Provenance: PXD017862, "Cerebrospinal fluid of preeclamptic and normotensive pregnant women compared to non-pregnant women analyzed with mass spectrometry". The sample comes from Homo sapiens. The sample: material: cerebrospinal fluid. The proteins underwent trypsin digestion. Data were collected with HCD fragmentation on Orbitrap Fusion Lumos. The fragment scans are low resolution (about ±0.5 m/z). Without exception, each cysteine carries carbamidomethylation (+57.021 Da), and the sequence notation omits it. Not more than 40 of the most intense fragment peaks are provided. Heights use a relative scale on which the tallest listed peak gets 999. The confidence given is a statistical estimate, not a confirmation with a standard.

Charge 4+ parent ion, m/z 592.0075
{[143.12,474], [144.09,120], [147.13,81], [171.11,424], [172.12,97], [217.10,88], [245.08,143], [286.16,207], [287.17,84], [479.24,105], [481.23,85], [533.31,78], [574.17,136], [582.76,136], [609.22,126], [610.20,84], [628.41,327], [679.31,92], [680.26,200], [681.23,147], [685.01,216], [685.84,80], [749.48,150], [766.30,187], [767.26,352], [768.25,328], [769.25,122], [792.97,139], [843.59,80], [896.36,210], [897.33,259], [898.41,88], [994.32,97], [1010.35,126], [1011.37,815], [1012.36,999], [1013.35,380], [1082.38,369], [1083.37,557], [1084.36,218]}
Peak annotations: 147.13 y(1) +K; 609.22 y(5); 896.36 y(8) +SAE; 628.41 y(11)++ +DDQ(+0.98); 685.01 y(12)++ +L; 749.48 y(13)++ +Q(+0.98); 792.97 y(14)++ +S; 843.59 y(15)++ +T; 680.26 b(6); 533.31 b(5)-H2O
ID: GKDSYETSQ(+0.98)LDDQ(+0.98)SAETHSHK (confidence 85%); alternatively anything else (confidence 15%)
Modifications: deamidation on Q9 and deamidation on Q13 | Explained intensity: 18% | Backbone bonds with an ion: 8 of 20 | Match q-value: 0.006 | Organism: Homo sapiens | Measured neutral mass: 2364.001 Da | Residues whose order the peaks leave open: G1-E6, D11-Q13, S14-E16, T17-H20